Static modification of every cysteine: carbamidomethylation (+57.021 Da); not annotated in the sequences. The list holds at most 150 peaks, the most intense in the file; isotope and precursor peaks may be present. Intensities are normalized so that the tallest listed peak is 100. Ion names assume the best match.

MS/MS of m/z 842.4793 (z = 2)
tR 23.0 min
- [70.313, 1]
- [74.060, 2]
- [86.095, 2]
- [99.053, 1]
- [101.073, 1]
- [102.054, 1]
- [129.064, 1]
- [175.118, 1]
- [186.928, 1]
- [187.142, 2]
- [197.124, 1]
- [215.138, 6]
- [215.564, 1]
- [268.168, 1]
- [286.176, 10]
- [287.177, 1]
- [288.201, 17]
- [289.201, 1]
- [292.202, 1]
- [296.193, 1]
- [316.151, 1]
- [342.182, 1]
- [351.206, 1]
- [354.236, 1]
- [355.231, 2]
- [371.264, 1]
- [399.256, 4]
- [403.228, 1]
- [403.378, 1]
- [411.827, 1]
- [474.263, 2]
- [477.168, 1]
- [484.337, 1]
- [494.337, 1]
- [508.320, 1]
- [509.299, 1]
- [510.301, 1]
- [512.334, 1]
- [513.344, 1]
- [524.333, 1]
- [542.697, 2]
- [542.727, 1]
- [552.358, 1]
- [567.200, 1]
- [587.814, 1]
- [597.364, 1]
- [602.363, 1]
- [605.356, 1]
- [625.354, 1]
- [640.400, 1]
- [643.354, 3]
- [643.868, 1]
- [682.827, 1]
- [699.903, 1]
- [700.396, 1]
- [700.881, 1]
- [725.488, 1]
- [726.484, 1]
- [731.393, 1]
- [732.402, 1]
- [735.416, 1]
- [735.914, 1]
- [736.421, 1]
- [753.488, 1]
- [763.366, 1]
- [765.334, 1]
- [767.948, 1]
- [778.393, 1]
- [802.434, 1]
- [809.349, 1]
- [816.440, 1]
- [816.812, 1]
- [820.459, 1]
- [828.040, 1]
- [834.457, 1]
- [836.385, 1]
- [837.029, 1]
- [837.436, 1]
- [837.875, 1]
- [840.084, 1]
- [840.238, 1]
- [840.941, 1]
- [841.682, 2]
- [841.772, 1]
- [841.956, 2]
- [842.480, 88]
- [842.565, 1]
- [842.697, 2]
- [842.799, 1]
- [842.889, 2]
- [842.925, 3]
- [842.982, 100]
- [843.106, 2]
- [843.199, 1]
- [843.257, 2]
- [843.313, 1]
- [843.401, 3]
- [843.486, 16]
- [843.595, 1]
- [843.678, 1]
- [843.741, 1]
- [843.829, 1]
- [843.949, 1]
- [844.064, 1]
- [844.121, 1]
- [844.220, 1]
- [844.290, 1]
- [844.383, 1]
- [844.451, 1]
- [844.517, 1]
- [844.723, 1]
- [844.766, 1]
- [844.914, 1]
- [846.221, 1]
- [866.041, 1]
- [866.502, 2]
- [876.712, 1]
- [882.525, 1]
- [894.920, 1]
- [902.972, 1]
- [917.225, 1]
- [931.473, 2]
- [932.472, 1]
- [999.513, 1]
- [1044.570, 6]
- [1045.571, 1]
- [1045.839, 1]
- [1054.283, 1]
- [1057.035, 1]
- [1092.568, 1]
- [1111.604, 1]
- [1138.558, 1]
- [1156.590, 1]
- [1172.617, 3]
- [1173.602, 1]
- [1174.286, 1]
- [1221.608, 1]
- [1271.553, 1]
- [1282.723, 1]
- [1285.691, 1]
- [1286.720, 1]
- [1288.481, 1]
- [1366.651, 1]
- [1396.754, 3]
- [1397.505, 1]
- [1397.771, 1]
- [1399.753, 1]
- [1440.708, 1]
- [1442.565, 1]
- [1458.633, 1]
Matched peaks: 175.118 is y_1+; 288.201 is y_2+; 403.228 is y_3+; 474.263 is y_4+; 602.363 is y_5+; 731.393 is y_6+; 802.434 is y_7+; 931.473 is y_8+; 1044.570 is y_9+; 1172.617 is y_10+; 1285.691 is y_11+; 643.354 is y_11++; 699.903 is y_12++; 735.416 is y_13++; 215.138 is b_2+; 286.176 is b_3+; 399.256 is b_4+; 512.334 is b_5+; 640.400 is b_6+; 753.488 is b_7+; 882.525 is b_8+; 1396.754 is b_13+; 197.124 is b_2-H2O+; 268.168 is b_3-H2O+; 494.337 is b_5-H2O+; 74.060 is a_1+; 187.142 is a_2+; 371.264 is a_4+; 725.488 is a_7+; 842.480 is p++; 355.231 is ILQ internal; 86.095 is imm(L/I); 102.054 is imm(E); 287.177 is b_3+ isotope; 289.201 is y_2+ isotope; 735.914 is y_13++ isotope; 736.421 is y_13++ 2nd isotope; 932.472 is y_8+ isotope; 1045.571 is y_9+ isotope
Candidate: TLAILQIEAEKADLR
Certainty: 99%
Theoretical neutral mass: 1682.9567 Da; Mass error: -7.5 ppm; Bonds covered: 13 of 14; Protein match: NADH dehydrogenase [ubiquinone] 1 beta subcomplex subunit 5, mitochondrial (NDUFB5, F7CB31); Species: Equus caballus; Measured neutral mass: 1682.944 Da

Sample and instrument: Source organism: Equus caballus. Sample conditions: material: spermatozoa; method: reversed-phase UHPLC, positive ESI, Q-TOF, auto MS/MS, label-free. Proteolysis was carried out with trypsin. Note that fragmentation was by CID.